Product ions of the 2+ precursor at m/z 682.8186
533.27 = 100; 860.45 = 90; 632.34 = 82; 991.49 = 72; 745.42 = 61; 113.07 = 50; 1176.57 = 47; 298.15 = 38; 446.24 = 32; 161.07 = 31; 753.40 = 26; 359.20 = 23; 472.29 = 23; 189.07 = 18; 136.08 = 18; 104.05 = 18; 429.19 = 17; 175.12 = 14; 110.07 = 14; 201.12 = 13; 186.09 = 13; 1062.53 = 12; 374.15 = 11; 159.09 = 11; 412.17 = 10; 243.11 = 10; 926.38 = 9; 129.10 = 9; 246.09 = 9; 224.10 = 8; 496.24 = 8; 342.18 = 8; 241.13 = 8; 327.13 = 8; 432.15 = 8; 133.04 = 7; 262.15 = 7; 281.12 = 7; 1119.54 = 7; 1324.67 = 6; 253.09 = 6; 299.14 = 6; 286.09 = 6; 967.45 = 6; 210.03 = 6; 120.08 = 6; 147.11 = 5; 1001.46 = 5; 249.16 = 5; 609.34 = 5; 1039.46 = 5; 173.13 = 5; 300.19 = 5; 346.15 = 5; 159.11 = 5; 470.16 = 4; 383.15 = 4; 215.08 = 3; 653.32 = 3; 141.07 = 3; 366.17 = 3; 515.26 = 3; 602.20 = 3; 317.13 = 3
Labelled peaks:
* 104.05 = imm(M)
* 161.07 = a2
* 175.12 = y1
* 186.09 = int GGA
* 189.07 = b2
* 246.09 = b3
* 262.15 = y2
* 300.19 = int LVS
* 317.13 = int MGGA
* 342.18 = y3-NH3
* 346.15 = a5
* 359.20 = y3
* 374.15 = b5
* 446.24 = y4
* 515.26 = y5-H2O
* 533.27 = y5
* 602.20 = b7-H2O
* 632.34 = y6
* 745.42 = y7
* 860.45 = y8
* 991.49 = y9
* 1062.53 = y10
* 1119.54 = y11
* 1176.57 = y12
Peptide call: GMGGAMDLVSSPSR
Confidence: high, 99%
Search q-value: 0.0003 | Source protein: Succinyl-CoA:3-ketoacid-coenzyme A transferase (NEMVEDRAFT_v1g180278, A7RNT1) | Residues: 422-435 | Organism: Nematostella vectensis | Observed mass: 1363.623 Da | Residues whose order the peaks leave open: G1-M2

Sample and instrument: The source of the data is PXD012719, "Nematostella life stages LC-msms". Species: Nematostella vectensis. The protease used was trypsin. Acquisition was done on Q Exactive. Charge deconvolution was applied to those fragments whose charge was readable.